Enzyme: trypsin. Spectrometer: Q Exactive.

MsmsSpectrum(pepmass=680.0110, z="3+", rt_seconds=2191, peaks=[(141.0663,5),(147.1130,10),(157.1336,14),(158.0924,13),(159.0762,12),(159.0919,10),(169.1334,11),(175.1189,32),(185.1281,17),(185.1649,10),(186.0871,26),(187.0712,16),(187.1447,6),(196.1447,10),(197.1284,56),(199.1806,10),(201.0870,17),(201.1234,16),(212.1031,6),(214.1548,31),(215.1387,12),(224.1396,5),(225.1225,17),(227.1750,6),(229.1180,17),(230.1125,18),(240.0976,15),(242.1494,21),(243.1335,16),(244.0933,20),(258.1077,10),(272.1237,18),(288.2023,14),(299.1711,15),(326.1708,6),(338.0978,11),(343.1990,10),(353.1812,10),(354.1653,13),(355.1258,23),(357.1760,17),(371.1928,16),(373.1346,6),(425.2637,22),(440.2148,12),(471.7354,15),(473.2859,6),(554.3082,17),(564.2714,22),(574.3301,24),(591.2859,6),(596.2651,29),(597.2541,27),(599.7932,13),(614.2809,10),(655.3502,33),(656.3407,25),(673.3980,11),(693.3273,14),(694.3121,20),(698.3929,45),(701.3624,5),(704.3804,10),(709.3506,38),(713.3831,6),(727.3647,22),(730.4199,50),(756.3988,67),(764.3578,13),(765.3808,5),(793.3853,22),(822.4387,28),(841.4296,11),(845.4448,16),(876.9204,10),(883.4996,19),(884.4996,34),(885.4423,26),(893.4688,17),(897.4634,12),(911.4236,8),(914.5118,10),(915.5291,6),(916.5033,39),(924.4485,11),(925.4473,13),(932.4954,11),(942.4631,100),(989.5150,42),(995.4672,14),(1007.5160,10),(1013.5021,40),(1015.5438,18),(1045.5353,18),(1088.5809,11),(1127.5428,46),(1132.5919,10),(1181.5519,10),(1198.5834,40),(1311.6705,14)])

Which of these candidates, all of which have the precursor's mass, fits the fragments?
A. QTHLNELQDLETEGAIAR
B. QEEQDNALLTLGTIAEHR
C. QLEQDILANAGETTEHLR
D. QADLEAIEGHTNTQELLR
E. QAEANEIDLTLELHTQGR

QLEQDILANAGETTEHLR, candidate C. Match counts for b and y ions: 2 for A, 2 for B, 20 for C, 2 for D and 3 for E.

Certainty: 0.99
Annotated peaks: y_1 175.1189; y_2 288.2023; y_3 425.2637; y_4 554.3082; y_5 655.3502; y_6 756.3988; y_7 885.4423; y_8 942.4631; y_8++ 471.7354; y_9 1013.5021; y_10 1127.5428; y_10++ 564.2714; y_11 1198.5834; y_11++ 599.7932; y_12 1311.6705; y_12++ 656.3407; b_2 242.1494; b_3 371.1928; b_5 614.2809; b_6 727.3647; y_1-NH3 158.0924; y_8-H2O 924.4485; y_8-NH3 925.4473; y_11-NH3 1181.5519; y_11-NH3++ 591.2859; b_2-H2O 224.1396; b_2-NH3 225.1225; b_3-H2O 353.1812; b_3-NH3 354.1653; b_5-H2O 596.2651; b_5-NH3 597.2541; b_6-H2O 709.3506; b_7-H2O 822.4387; b_8-H2O 893.4688; b_9-H2O 1007.5160; a_2 214.1548; a_3 343.1990; internal-LA-CO 157.1336; internal-GE-CO 159.0762; internal-LA 185.1281; internal-AN 186.0871; internal-GE 187.0712; internal-IL-CO 199.1806; internal-DI-CO 201.1234; internal-LE-CO 215.1387; internal-IL 227.1750; internal-DI 229.1180; internal-EQ-CO 230.1125; internal-EQ-H2O 240.0976; internal-LE 243.1335; internal-QD 244.0933; internal-EQ 258.1077; internal-LAN 299.1711; internal-EQD-H2O 355.1258; internal-QDI 357.1760; internal-EQD 373.1346
Looks chimeric with: EALEWGVTGAGLR/2 at m/z 679.85, with b_2 201.0870; y_5 473.2859; y_6 574.3301; y_7 673.3980; y_8 730.4199; y_9 916.5033; y_10 1045.5353